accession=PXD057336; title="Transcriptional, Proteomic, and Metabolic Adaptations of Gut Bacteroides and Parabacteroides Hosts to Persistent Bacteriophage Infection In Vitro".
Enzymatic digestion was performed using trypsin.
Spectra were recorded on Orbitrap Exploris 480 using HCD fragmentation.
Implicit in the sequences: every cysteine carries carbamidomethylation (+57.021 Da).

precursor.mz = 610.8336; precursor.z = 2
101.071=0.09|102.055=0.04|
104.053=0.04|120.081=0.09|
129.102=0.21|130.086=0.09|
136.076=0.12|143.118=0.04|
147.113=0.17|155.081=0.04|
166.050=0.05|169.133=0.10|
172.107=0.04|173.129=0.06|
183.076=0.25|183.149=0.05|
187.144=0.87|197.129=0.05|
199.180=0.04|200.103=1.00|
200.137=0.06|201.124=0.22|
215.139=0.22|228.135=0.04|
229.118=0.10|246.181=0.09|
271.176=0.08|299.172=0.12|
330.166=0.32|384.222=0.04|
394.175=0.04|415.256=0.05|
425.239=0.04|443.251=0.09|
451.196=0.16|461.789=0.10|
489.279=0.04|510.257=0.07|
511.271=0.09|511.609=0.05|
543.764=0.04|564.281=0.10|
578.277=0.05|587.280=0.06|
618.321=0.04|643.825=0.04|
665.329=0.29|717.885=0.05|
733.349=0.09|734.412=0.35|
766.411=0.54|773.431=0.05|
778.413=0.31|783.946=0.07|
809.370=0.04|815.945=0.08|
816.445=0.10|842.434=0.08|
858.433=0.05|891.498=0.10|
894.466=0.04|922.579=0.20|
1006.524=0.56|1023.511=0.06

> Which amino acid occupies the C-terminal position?
Lysine (K).

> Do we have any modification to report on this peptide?
None to report.

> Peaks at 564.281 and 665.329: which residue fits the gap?
The difference is 101.048, which corresponds to threonine (T), residue mass 101.048.

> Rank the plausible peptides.
1) TIDIITLGCSK, probability 99%

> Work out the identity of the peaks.
- y1+, 147.113
- y3+, 394.175
- y4+, 451.196
- y5+, 564.281
- y6+, 665.329
- y7+, 778.413
- y8+, 891.498
- y9+, 1006.524
- b2+, 215.139
- b3+, 330.166
- b4+, 443.251
- y1-H2O+, 129.102
- y1-NH3+, 130.086
- b2-H2O+, 197.129
- b4-H2O+, 425.239
- a2+, 187.144
- a4+, 415.256

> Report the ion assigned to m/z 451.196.
The identity of the m/z 451.196 peak is y4+: the last 4 residues (GCSK), charge 1+.

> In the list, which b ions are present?
b2, b3 and b4.

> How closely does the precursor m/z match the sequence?
Calc. m/z 610.8314, error +3.6 ppm.